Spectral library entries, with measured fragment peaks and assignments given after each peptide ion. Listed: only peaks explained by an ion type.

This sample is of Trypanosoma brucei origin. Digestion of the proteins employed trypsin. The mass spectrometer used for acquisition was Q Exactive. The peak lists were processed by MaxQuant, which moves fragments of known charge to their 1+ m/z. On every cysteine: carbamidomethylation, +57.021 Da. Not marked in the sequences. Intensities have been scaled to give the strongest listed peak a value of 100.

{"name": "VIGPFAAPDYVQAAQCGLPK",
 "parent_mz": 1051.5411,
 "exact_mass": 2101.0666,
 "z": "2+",
 "masses": [1588.761,1517.746,1446.704,1234.618,1071.549,972.491,955.462,844.432,773.405,702.360,685.329,675.322,656.377,638.367,628.382,603.275,585.339,574.304,475.219,415.232,387.202,376.152,373.188,316.166,302.152,245.128,244.166,226.155,217.133,213.087,185.165,155.082,147.113,136.076,129.102,127.087,120.081,101.071],
 "heights": [2,24,100,5,5,12,1,10,9,6,1,2,8,3,4,2,6,5,1,2,6,2,18,17,12,9,21,3,9,3,8,9,5,2,6,2,10,2],
 "label": ["y15","y14","y13","y11","y10","y9","y9-NH3","y8","y7","y6","y6-NH3","y12 2+","b7","b7-H2O","a7","internal PDYVQ","b6","y5","internal PDYV","internal IGPF","internal PFAA","internal PDY","internal GPFA","internal PFA","internal GPF","internal PF","y2","y2-H2O","internal PF-CO","internal PD","a2","internal GP","y1","imm Y","y1-H2O","internal GP-CO","imm F","imm Q"]}
Confidence: 0.99

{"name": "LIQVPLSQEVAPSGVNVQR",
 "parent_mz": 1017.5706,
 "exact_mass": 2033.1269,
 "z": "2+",
 "masses": [1580.840,1026.558,952.513,927.499,856.465,840.457,790.932,555.273,516.290,454.302,426.308,355.235,341.218,303.179,242.149,229.118,228.134,227.176,216.097,211.145,201.125,200.140,199.181,183.150,175.119,173.130,101.072],
 "heights": [91,21,2,45,86,4,14,11,4,10,6,100,3,5,9,2,15,19,3,4,2,10,18,4,7,1,26],
 "label": ["y15","y10","y18-NH3 2+","y9","y8","y16 2+","y15 2+","internal PLSQE","y4","b4","a4","b3","internal IQV","y2","internal IQ","internal EV","internal QV","b2","internal SQ","internal PL","internal LS","internal QV-CO","a2","internal PL-CO","y1","internal LS-CO","imm Q"]}
Confidence: 0.99

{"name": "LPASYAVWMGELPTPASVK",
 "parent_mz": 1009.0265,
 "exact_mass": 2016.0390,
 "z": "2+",
 "masses": [1315.671,1129.592,998.558,941.531,888.467,812.486,702.380,699.406,674.385,603.315,514.266,501.304,490.233,419.194,369.213,351.203,333.214,322.141,282.182,256.129,251.103,246.182,238.119,211.144,199.108,183.150,171.113,169.097,159.092,147.113,143.118,136.076,129.103,102.056],
 "heights": [81,64,58,6,8,12,11,100,7,5,5,92,58,6,8,6,6,6,11,26,5,5,26,51,6,42,8,27,13,14,7,28,31,4],
 "label": ["y12","y11","y10","y9","b8","y8","b7","y7","a7","b6","b5-H2O","y5","internal PASYA","internal PASY","b4","b4-H2O","y3","internal ASY","b3","internal PAS","internal SY","y2","internal PAS-H2O","b2","internal PT","a2","internal AV","internal PA","imm W","y1","internal AV-CO","imm Y","y1-H2O","imm E"]}
Confidence: 0.99

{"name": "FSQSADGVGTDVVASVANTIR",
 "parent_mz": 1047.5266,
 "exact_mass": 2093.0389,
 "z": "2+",
 "masses": [1644.840,1574.819,1573.828,1458.801,1302.705,1245.684,1144.638,1029.615,930.541,831.473,792.355,775.334,774.351,764.357,760.433,675.278,673.408,636.264,618.251,574.333,521.236,503.294,503.226,450.198,432.187,389.252,374.170,363.167,345.156,329.186,311.172,303.131,288.204,285.121,272.124,235.108,216.098,207.114,198.088,187.108,175.119,120.081,101.072],
 "heights": [4,7,7,10,100,13,16,16,23,33,3,3,4,3,18,3,5,4,2,18,1,5,3,5,3,2,2,3,6,4,2,3,2,3,2,4,9,2,4,5,10,15,15],
 "label": ["y17","y16 isotope","y16","y15","y13","y12","y11","y10","y9","y8","b8","b8-NH3","b8-H2O","a8","y7","b7-H2O","y6","b6","b6-H2O","y5","b5","y4","b5-H2O","b4","b4-H2O","y3","internal SQSA","b3","b3-H2O","internal NTI","internal NTI-H2O","internal SQS","y2","internal SQS-H2O","internal DGV","b2","internal SQ","a2","internal SQ-H2O","internal SV","y1","imm F","imm Q"]}
Confidence: 0.99